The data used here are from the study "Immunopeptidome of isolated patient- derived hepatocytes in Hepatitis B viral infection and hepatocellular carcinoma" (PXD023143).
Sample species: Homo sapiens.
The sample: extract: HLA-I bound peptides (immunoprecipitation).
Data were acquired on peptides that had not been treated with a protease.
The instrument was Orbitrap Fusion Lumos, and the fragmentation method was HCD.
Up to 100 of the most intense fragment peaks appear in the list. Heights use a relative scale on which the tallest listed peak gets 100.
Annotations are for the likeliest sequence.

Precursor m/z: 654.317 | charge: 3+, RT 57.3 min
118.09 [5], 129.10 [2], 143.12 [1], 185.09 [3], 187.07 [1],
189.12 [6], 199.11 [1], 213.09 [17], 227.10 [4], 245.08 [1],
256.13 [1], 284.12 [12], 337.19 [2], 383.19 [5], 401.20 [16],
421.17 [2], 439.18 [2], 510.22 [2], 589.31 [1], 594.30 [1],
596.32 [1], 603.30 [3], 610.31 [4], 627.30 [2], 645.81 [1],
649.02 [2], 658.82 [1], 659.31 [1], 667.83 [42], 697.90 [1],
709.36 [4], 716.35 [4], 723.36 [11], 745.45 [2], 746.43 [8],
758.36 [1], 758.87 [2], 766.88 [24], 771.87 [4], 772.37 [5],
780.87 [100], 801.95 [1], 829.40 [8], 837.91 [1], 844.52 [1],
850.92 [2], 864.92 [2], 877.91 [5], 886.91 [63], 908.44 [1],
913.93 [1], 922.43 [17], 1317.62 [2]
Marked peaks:
m/z 118.09: y1 +V
m/z 189.12: y2 +A
m/z 401.20: y4 +PD
m/z 627.30: y6 +PE
m/z 603.30: b11 2+
m/z 667.83: b12 2+ +E
m/z 716.35: b13 2+ +P
m/z 780.87: b14 2+ +E
m/z 829.40: b15 2+ +P
m/z 886.91: b16 2+ +D
m/z 922.43: b17 2+ +A
m/z 383.19: y4-H2O
m/z 594.30: b11-H2O 2+
m/z 1317.62: b12-NH3
m/z 658.82: b12-H2O 2+
m/z 659.31: b12-NH3 2+
m/z 771.87: b14-H2O 2+
m/z 772.37: b14-NH3 2+
m/z 877.91: b16-H2O 2+
m/z 913.93: b17-NH3 2+
m/z 185.09: int PD-CO
m/z 187.07: int DA
m/z 199.11: int EP-CO
m/z 213.09: int PD
m/z 227.10: int EP
m/z 284.12: int PDA
m/z 439.18: int PEPD
m/z 510.22: int PEPDA
Call: DSRSQGRFLGTEPEPDAV - high, 90%
Chemical formula: C82H129N25O31 | Bonds covered: 7 of 17 | Protein: Thiosulfate sulfurtransferase (TST, Q16762)